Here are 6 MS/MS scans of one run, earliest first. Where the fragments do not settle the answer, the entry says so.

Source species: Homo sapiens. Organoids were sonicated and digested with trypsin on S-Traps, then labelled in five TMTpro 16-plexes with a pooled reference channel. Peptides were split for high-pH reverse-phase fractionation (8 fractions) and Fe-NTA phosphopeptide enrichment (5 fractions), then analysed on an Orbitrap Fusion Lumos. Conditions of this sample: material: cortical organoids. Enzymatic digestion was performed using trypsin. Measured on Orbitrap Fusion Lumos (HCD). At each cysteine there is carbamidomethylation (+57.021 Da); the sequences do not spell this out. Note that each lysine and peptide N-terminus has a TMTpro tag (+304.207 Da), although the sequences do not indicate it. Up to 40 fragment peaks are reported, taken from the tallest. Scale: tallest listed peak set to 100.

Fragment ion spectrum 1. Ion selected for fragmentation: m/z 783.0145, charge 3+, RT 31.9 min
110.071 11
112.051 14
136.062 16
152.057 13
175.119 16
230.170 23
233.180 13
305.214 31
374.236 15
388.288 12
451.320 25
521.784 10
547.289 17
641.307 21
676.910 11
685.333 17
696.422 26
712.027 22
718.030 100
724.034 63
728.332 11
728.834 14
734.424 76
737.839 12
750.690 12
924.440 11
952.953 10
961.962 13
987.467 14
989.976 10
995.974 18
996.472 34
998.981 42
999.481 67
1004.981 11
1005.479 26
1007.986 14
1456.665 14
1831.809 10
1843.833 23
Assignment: SVHREES(ph)CS(ph)DSGTK (prob. 0.25); alternatively S(ph)VHREES(ph)CSDSGTK (prob. 0.15); alternatively S(ph)VHREESCS(ph)DSGTK (prob. 0.15); alternatively none of these (prob. 0.45)
The peaks do not settle the modification site.
Peak assignments (first sequence):
110.071 11 immonium H
112.051 14 ?
136.062 16 ?
152.057 13 ?
175.119 16 ?
230.170 23 ?
233.180 13 ?
305.214 31 intact tag
374.236 15 ?
388.288 12 ?
451.320 25 y1
521.784 10 b6 2+
547.289 17 ?
641.307 21 ?
676.910 11 ?
685.333 17 ?
696.422 26 y4
712.027 22 ?
718.030 100 ?
724.034 63 ?
728.332 11 ?
728.834 14 ?
734.424 76 ?
737.839 12 ?
750.690 12 ?
924.440 11 ?
952.953 10 ?
961.962 13 ?
987.467 14 ?
989.976 10 ?
995.974 18 ?
996.472 34 ?
998.981 42 ?
999.481 67 ?
1004.981 11 ?
1005.479 26 ?
1007.986 14 ?
1456.665 14 ?
1831.809 10 ?
1843.833 23 ?

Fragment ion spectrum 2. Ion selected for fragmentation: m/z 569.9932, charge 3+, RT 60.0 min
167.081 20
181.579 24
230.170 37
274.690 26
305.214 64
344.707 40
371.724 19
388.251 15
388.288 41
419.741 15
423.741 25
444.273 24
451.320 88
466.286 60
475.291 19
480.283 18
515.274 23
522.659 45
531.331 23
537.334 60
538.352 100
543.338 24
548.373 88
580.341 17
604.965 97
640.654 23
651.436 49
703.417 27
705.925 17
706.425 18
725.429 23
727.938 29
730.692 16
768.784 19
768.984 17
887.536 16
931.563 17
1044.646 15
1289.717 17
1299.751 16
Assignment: RGTS(ph)TGIISK (prob. 0.80); alternatively RGT(ph)STGIISK (prob. 0.10); alternatively RGTST(ph)GIISK (prob. 0.05)
The peaks do not settle the modification site.
Organism: Homo sapiens
Peak assignments (first sequence):
167.081 20 ?
181.579 24 ?
230.170 37 ?
274.690 26 ?
305.214 64 intact tag
344.707 40 b4-H3PO4 2+
371.724 19 ?
388.251 15 ?
388.288 41 ?
419.741 15 ?
423.741 25 b6-H3PO4 2+
444.273 24 ?
451.320 88 y1
466.286 60 ?
475.291 19 ?
480.283 18 b7-H3PO4 2+
515.274 23 ?
522.659 45 ?
531.331 23 ?
537.334 60 parent-H3PO4 3+
538.352 100 y2
543.338 24 ?
548.373 88 ?
580.341 17 b9-H3PO4 2+
604.965 97 ?
640.654 23 ?
651.436 49 y3
703.417 27 ?
705.925 17 ?
706.425 18 ?
725.429 23 ?
727.938 29 ?
730.692 16 ?
768.784 19 ?
768.984 17 ?
887.536 16 ?
931.563 17 ?
1044.646 15 ?
1289.717 17 ?
1299.751 16 ?

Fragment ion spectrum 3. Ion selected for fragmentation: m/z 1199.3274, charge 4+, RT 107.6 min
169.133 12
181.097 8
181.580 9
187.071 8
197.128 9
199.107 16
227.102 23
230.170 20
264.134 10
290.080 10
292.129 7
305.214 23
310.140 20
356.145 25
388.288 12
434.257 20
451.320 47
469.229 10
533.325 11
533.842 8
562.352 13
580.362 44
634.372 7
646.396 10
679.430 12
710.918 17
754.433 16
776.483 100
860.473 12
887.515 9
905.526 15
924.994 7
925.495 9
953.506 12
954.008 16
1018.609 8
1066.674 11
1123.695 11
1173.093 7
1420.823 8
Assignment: EVTKGPAESPDEGITTTEGEGECEQT(ph)PEELEPVEK (prob. 0.70); alternatively EVTKGPAESPDEGITT(ph)TEGEGECEQTPEELEPVEK (prob. 0.10); alternatively EVTKGPAESPDEGITTT(ph)EGEGECEQTPEELEPVEK (prob. 0.10); alternatively EVTKGPAESPDEGIT(ph)TTEGEGECEQTPEELEPVEK (prob. 0.05)
The peaks do not settle the modification site.
Organism: Homo sapiens
Peak assignments (first sequence):
169.133 12 PV-CO internal
181.097 8 ?
181.580 9 ?
187.071 8 EG internal
197.128 9 PV internal
199.107 16 PE-CO internal
227.102 23 PE internal
230.170 20 ?
264.134 10 ?
290.080 10 EC internal
292.129 7 ?
305.214 23 intact tag
310.140 20 ?
356.145 25 PEE internal
388.288 12 ?
434.257 20 b1
451.320 47 y1
469.229 10 PEEL internal
533.325 11 b2
533.842 8 b4 2+
562.352 13 b5 2+
580.362 44 y2
634.372 7 b3
646.396 10 b7 2+
679.430 12 y3
710.918 17 b8 2+
754.433 16 b9 2+
776.483 100 y4
860.473 12 b11 2+
887.515 9 y5-H2O
905.526 15 y5
924.994 7 b12 2+
925.495 9 b12 2+ isotope
953.506 12 b13 2+
954.008 16 b13 2+ isotope
1018.609 8 y6
1066.674 11 b4
1123.695 11 b5
1173.093 7 ?
1420.823 8 b8

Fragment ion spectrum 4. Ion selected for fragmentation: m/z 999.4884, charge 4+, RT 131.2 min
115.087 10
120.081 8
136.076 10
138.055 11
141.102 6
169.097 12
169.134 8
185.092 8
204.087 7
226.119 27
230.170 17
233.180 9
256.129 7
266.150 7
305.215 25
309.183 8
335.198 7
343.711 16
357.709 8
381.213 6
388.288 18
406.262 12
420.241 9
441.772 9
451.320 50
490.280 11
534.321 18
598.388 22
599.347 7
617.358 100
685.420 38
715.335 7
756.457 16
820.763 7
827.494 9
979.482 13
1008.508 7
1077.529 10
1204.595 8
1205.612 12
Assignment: TQT(ph)PPVS(ph)PAPQPTEERLPSSPVYEDAASFK (prob. 0.55); alternatively TQT(ph)PPVSPAPQPTEERLPSS(ph)PVYEDAASFK (prob. 0.20); alternatively TQT(ph)PPVSPAPQPTEERLPS(ph)SPVYEDAASFK (prob. 0.05); alternatively none of these (prob. 0.20)
The peaks do not settle the modification site.
Organism: Homo sapiens
Peak assignments (first sequence):
115.087 10 ?
120.081 8 immonium F
136.076 10 immonium Y
138.055 11 ?
141.102 6 PA-CO internal
169.097 12 PA internal
169.134 8 ?
185.092 8 PS internal
204.087 7 ?
226.119 27 PQ internal
230.170 17 ?
233.180 9 ?
256.129 7 ?
266.150 7 PAP internal
305.215 25 intact tag
309.183 8 ?
335.198 7 ?
343.711 16 ?
357.709 8 ?
381.213 6 ?
388.288 18 ?
406.262 12 b1
420.241 9 ?
441.772 9 ?
451.320 50 y1
490.280 11 ?
534.321 18 b2
598.388 22 y2
599.347 7 ?
617.358 100 b3-H3PO4
685.420 38 y3
715.335 7 b3
756.457 16 y4
820.763 7 ?
827.494 9 y5
979.482 13 ?
1008.508 7 b6
1077.529 10 b7-H3PO4
1204.595 8 ?
1205.612 12 y19-NH3 2+

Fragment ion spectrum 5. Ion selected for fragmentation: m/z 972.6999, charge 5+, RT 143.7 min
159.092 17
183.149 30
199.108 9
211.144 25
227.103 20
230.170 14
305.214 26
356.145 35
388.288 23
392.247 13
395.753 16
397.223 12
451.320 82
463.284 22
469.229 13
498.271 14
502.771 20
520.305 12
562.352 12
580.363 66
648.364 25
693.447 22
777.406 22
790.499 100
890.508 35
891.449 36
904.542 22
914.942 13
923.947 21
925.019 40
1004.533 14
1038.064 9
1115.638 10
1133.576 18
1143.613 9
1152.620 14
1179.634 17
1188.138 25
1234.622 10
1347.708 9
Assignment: SAGQENLETLKS(ph)PETQAPLWTPEEINQGAM(ox)NPLEK (prob. 0.98)
Modifications: phosphorylation on S12 and oxidation on M30
Explained intensity: 90%
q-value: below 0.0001
Organism: Homo sapiens
Peak assignments:
159.092 17 immonium W
183.149 30 PL-CO internal
199.108 9 TP internal
211.144 25 PL internal
227.103 20 PE internal
230.170 14 ?
305.214 26 intact tag
356.145 35 PEE internal
388.288 23 ?
392.247 13 b1
395.753 16 y4 2+
397.223 12 PLW internal
451.320 82 y1
463.284 22 b2
469.229 13 PEEI internal
498.271 14 PLWT internal
502.771 20 ?
520.305 12 b3
562.352 12 y2-H2O
580.363 66 y2
648.364 25 b4
693.447 22 y3
777.406 22 b5
790.499 100 y4
890.508 35 b11 2+
891.449 36 b6
904.542 22 y5
914.942 13 ?
923.947 21 ?
925.019 40 b12-H3PO4 2+
1004.533 14 b7
1038.064 9 b14-H3PO4 2+
1115.638 10 y8-CH4SO
1133.576 18 b8
1143.613 9 ?
1152.620 14 b16-H3PO4 2+
1179.634 17 y8
1188.138 25 b17-H3PO4 2+
1234.622 10 b9
1347.708 9 b10

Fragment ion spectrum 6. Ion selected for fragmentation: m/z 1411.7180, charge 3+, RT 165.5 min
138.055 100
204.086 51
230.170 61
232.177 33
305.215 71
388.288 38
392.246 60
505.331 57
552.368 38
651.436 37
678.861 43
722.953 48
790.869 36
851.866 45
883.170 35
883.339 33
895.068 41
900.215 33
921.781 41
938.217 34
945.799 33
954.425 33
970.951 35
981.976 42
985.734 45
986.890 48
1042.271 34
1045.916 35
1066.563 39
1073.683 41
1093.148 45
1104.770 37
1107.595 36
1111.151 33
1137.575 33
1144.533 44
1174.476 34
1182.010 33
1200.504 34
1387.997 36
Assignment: SLM(ox)S(ph)S(ph)PEDLTKDFEELKAEEVDVTK (prob. 0.50); alternatively SLM(ox)SS(ph)PEDLT(ph)KDFEELKAEEVDVTK (prob. 0.05); alternatively none of these (prob. 0.45)
The peaks do not settle the modification site.
Peak assignments (first sequence):
138.055 100 ?
204.086 51 ?
230.170 61 ?
232.177 33 ?
305.215 71 intact tag
388.288 38 ?
392.246 60 b1
505.331 57 b2
552.368 38 y2
651.436 37 y3
678.861 43 ?
722.953 48 ?
790.869 36 ?
851.866 45 ?
883.170 35 ?
883.339 33 ?
895.068 41 ?
900.215 33 ?
921.781 41 ?
938.217 34 ?
945.799 33 ?
954.425 33 ?
970.951 35 ?
981.976 42 ?
985.734 45 ?
986.890 48 ?
1042.271 34 ?
1045.916 35 ?
1066.563 39 ?
1073.683 41 ?
1093.148 45 ?
1104.770 37 ?
1107.595 36 ?
1111.151 33 ?
1137.575 33 ?
1144.533 44 ?
1174.476 34 ?
1182.010 33 ?
1200.504 34 ?
1387.997 36 ?